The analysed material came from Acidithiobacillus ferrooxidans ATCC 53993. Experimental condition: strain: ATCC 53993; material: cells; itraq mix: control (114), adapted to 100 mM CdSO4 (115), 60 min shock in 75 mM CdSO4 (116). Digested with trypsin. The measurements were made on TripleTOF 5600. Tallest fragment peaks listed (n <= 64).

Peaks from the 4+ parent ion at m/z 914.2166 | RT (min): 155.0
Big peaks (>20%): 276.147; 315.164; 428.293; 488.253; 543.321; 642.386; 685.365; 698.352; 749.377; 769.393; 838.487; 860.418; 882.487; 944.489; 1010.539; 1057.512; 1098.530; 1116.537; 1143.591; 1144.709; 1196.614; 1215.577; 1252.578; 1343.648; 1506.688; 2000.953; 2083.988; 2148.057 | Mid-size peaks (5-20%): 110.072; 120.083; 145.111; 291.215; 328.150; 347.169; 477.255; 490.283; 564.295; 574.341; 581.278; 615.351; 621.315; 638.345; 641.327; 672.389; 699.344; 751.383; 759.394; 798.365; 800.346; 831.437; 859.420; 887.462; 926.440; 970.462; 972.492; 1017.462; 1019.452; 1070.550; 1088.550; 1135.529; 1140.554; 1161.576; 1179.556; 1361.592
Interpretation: [+144.1021]-M[+15.9949]VVMQPLELTGHGGQFDILVNVNGGGASGQAGAIR
Estimated confidence: medium, 65%
Other contenders: [+144.1021]-MVVM[+15.9949]QPLELTGHGGQFDILVNVNGGGASGQAGAIR, very low, 25%
The site of the modification is ambiguous.
From protein: Small ribosomal subunit protein uS9 (rpsI, A0A2W1KH04) | Protein positions: 44-78 | Species: Acidithiobacillus ferrooxidans
Annotation, taking the likeliest candidate: y6 = 615.35, y8 = 759.39, y10 = 887.46, y11 = 944.49, b3 = 490.28, b4 = 621.32, b5 = 749.38, b8 = 1088.55, b17 = 2000.95, b18²⁺ = 1057.51, y13-NH3 = 1098.53, y14-H2O = 1196.61, b8-H2O = 1070.55, imm H = 110.07, imm F = 120.08